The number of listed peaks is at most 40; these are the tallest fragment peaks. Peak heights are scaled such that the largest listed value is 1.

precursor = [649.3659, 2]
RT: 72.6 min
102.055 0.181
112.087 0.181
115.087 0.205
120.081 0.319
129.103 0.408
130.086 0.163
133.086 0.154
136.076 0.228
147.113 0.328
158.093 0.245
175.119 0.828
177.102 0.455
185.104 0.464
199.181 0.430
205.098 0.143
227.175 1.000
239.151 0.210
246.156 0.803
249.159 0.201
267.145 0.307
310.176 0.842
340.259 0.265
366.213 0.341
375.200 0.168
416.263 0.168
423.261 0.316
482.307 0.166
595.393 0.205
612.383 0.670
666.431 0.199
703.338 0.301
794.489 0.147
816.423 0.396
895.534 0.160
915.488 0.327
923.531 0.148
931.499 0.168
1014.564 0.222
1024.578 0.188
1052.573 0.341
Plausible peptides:
1. [Formyl]-RVVVLAQEEAR (strong, 85%)
Modifications: formylation on the N-terminus; Chemical formula: C55H96N18O18; Monoisotopic mass: 1296.7150 Da; Bond coverage: 10 of 10; Protein: ATP-dependent Clp protease ATP-binding subunit ClpC1 (clpC1, A0R574); Protein positions: 11-21; Taxon: Mycolicibacterium smegmatis; Neutral mass: 1296.717 Da; Order not fixed by the main ion series: none
What each peak is: 175.119 y1, 246.156 y2, 185.104 b1, 816.423 y7, 366.213 b3-NH3, 1052.573 b9, 915.488 y8, 267.145 b2-NH3, 703.338 y6, 158.093 y1-NH3, 1014.564 y9, 595.393 b5, 666.431 b6, 1024.578 a9, 102.055 imm. E, 112.087 imm. R-NH3, 375.200 y3, 482.307 b4, 895.534 a8, 923.531 b8, 794.489 b7

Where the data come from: Sample origin: Mycolicibacterium smegmatis MC2 155. Conditions of this sample: strain: MC2155; treatment: anti-FLAG co-immunoprecipitation. Protease: trypsin. The instrument in this experiment was Q Exactive.